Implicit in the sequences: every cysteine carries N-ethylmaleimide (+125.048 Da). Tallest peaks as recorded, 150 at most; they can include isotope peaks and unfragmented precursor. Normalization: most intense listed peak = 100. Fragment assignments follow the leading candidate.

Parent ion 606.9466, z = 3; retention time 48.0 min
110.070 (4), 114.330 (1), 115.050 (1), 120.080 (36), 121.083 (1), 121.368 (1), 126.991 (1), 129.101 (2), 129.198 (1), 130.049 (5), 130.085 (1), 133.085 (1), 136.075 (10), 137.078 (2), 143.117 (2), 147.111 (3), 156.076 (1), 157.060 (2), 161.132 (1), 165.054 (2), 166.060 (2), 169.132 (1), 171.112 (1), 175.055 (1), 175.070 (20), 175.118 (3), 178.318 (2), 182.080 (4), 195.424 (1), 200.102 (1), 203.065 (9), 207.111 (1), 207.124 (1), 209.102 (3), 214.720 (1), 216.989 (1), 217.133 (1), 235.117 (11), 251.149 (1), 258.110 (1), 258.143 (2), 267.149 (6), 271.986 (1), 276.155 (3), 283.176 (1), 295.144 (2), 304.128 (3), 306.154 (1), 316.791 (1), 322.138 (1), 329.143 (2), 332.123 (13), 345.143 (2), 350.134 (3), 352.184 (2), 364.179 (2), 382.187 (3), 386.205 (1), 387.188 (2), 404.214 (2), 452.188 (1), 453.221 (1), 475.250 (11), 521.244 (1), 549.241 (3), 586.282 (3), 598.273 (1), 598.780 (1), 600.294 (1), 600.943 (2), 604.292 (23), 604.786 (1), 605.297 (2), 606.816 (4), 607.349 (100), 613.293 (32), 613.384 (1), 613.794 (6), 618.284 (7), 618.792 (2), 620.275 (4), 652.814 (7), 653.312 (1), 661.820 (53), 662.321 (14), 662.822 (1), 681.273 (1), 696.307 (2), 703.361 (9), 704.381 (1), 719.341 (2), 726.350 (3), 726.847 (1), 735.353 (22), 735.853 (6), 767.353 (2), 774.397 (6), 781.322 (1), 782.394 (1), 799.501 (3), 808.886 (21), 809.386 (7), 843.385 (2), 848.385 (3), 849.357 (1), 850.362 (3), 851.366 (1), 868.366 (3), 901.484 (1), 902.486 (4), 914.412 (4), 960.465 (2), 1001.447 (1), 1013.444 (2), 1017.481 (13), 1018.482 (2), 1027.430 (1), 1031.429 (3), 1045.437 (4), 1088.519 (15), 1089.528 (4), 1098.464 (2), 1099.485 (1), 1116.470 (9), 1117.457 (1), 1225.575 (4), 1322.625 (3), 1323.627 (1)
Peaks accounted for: 147.111 y1 +K; 276.155 y2 +E; 404.214 y3 +Q; 475.250 y4 +A; 604.292 y5 +E; 703.361 y6 +V; 352.184 y6 2+; 774.397 y7 +A; 960.465 y9 +GE; 1017.481 y10 +G; 1088.519 y11 +A; 1225.575 y12 +H; 613.293 y12 2+; 1322.625 y13 +P; 661.820 y13 2+; 735.353 y14 2+ +F; 808.886 y15 2+ +F; 203.065 b2 +DS; 350.134 b3 +F; 1045.437 b10; 1116.470 b11 +A; 129.101 y1-H2O; 130.085 y1-NH3; 258.143 y2-H2O; 386.205 y3-H2O; 387.188 y3-NH3; 586.282 y5-H2O; 652.814 y13-H2O 2+; 726.350 y14-H2O 2+; 332.123 b3-H2O; 1027.430 b10-H2O; 1098.464 b11-H2O; 175.070 a2; 322.138 a3; 600.943 precursor-H2O 3+; 115.050 int. GG; 143.117 int. AV-CO; 171.112 int. AV; 200.102 int. AQ; 207.124 int. PH-CO; 209.102 int. HA; 235.117 int. PH; 258.110 int. QE; 267.149 int. FF-CO; 295.144 int. FF; 306.154 int. PHA; 329.143 int. EAQ; 382.187 int. FPH; 453.221 int. FPHA; 549.241 int. PHAGGE; 110.070 imm H; 120.080 imm F; 121.083 imm F isotope; 605.297 y5 isotope; 613.794 y12 2+ isotope; 653.312 y13-H2O 2+ isotope; 662.321 y13 2+ isotope; 662.822 y13 2+ 2nd isotope; 726.847 y14-H2O 2+ isotope; 735.853 y14 2+ isotope; 809.386 y15 2+ isotope; 1018.482 y10 isotope; 1089.528 y11 isotope; 1323.627 y13 isotope
Call: DSFFPHAGGEAVEAQEK - 0.99
Chemical formula: C80H115N21O28
Calculated mass: 1817.8220 Da
Share of listed intensity explained: 66%
Cleavages seen: 14 of 16
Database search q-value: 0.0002
Protein: Ribosome biogenesis protein Noc4 (FGENESH: predicted gene_2.231, A0A0K3CDE7)
Location: 614-630
Organism: Rhodotorula toruloides
Measured neutral mass: 1817.818 Da

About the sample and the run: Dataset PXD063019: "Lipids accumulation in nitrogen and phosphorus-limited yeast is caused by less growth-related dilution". The study's record names Yarrowia lipolytica and Rhodotorula toruloides. Sample details: strain: IFO0880; material: cells; method: label-free data-dependent acquisition, Orbitrap Fusion Lumos. The digest was prepared with trypsin. The fragments were produced by HCD.